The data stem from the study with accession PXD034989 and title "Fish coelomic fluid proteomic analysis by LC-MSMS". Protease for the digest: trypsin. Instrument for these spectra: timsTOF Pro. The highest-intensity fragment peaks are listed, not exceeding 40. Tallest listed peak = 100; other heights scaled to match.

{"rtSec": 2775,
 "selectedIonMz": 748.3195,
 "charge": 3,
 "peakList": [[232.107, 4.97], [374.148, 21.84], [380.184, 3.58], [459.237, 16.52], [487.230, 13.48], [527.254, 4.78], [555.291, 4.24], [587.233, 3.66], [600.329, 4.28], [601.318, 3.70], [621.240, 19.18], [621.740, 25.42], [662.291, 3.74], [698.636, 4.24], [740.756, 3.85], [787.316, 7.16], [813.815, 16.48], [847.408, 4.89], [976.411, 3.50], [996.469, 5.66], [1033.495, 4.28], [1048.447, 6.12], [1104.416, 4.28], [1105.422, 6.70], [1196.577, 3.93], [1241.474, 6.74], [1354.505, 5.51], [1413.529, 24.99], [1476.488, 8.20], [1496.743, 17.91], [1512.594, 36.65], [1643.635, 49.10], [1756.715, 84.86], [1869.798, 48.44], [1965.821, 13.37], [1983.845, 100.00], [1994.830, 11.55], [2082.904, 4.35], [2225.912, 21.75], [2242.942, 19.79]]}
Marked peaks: a2 at 232.107; b3 at 374.148; a4 at 459.237; b4 at 487.230; y4 at 587.233; y10²⁺ at 621.240; y10²⁺ iso1 at 621.740; y6 at 787.316; y14-NH3²⁺ at 813.815; y9 at 1104.416; y10 at 1241.474; y12 at 1413.529; y13 at 1512.594; y14 at 1643.635; y15 at 1756.715; y16 at 1869.798; y17-H2O at 1965.821; y17 at 1983.845; y18 at 2082.904; precursor at 2242.942
Top candidate: C[+57.0215]VNIIMVGDHGMEEAHC[+57.0215]DR [near certain]
Modified residues: carbamidomethylation on C1 and carbamidomethylation on C17
Elemental formula: C89H143N29O31S4
Monoisotopic mass: 2241.9388 Da
Precursor error: -0.9 ppm
Explained intensity: 80%
Backbone bonds with an ion: 11 of 18
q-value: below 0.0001
Residues the ladder does not order: G8-D9, G11-E13, E14-A15, H16-R19